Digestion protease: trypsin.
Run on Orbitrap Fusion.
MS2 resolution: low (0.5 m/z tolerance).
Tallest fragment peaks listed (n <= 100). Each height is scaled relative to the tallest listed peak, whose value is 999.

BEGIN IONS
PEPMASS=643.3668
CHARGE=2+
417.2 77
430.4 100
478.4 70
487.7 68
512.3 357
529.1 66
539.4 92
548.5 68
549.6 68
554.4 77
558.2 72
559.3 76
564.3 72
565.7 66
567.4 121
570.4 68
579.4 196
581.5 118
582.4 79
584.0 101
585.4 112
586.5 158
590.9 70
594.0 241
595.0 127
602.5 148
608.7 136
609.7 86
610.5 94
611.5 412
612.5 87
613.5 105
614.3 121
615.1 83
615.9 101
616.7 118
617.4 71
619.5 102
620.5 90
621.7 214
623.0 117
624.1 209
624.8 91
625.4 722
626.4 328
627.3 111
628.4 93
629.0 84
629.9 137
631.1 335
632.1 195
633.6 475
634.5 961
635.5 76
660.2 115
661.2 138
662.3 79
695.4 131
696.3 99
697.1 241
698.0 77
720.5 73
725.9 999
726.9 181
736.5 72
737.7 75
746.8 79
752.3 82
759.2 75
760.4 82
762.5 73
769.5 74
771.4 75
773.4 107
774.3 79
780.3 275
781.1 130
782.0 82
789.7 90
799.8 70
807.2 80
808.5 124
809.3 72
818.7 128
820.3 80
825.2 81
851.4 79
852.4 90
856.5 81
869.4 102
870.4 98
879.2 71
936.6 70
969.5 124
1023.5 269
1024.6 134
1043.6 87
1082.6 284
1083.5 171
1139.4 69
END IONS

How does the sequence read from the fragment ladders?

The 2+ precursor ion, m/z 643.3668, has neutral mass 1284.719 Da.

From a start of water plus a proton (19.018), the y ions read from the C-terminal end:
y 430.4: +411.4 = a stretch of undetermined residues
y 567.4: +137.0 = H
y 695.4: +128.0 = K/Q
y 808.5: +113.1 = L/I
y 936.6: +128.1 = K/Q
y 1023.5: +86.9 = S
Intact peptide (MH+) less the final y ion: 262.2 = a gap that could be D + F, or D + M(+15.99), or M + M, or V + Y

From the N-terminus, the b series, with one proton (1.007) as its origin:
b 856.5: +855.5 = a stretch of undetermined residues
b 969.5: +113.0 = L/I
b 1082.6: +113.1 = L/I
How far from the last b ion to MH+ minus water? 185.1 = a gap that could be A + N, or G + K/Q

Partial sequence: [262.2]S(K/Q)L(K/Q)HLL[185.1]. L = Leu or Ile.

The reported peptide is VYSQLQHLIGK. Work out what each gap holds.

VY accounts for the 262.2 gap (calc. 262.132).
GK accounts for the 185.1 gap (calc. 185.116).
Its calculated mass is 1284.719 Da, and the precursor gives 1284.719.

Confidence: very high
Labelled peaks: 430.4 y4 | 512.3 y9²⁺ | 567.4 y5 | 594.0 y10²⁺ | 634.5 p-H2O²⁺ | 695.4 y6 | 808.5 y7 | 809.3 y7 M+1 | 856.5 b7 | 936.6 y8 | 969.5 b8 | 1023.5 y9 | 1024.6 y9 M+1 | 1082.6 b9 | 1083.5 b9 M+1